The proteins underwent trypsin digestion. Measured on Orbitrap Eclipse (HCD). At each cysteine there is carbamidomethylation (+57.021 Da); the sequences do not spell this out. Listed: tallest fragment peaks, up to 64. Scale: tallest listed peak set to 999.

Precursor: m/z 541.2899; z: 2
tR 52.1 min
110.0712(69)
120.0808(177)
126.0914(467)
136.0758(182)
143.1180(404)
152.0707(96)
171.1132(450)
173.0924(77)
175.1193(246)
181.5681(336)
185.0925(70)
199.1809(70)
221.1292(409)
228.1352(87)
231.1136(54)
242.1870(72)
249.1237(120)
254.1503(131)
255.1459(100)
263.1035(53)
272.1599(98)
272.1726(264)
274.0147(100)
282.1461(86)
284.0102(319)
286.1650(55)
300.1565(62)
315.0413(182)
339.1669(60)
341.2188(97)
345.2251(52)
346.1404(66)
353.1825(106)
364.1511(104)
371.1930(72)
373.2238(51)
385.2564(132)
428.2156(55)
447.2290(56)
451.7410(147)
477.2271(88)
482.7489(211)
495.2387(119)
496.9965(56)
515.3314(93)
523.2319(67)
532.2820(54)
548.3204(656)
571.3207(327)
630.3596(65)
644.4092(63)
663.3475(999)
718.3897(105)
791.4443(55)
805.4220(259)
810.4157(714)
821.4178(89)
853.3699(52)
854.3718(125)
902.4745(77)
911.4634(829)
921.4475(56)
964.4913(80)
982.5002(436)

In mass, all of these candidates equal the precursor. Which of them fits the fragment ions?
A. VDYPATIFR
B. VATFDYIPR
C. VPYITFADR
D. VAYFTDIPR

The answer is B, VATFDYIPR. Totals of matched b and y ions: 2 for A, 9 for B, 2 for C and 7 for D.

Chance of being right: 0.99
Peaks accounted for:
175.1193: y1
272.1726: y2
385.2564: y3
548.3204: y4
663.3475: y5
911.4634: y7
982.5002: y8
171.1132: b2
272.1599: b3
255.1459: y2-NH3
447.2290: y7-H2O^2+
964.4913: y8-H2O
482.7489: y8-H2O^2+
254.1503: b3-H2O
143.1180: a2
532.2820: precursor-H2O^2+
173.0924: int. AT
221.1292: int. TF-CO
231.1136: int. TF-H2O
249.1237: int. TF
263.1035: int. FD
346.1404: int. TFD-H2O
364.1511: int. TFD
120.0808: imm(F)
136.0758: imm(Y)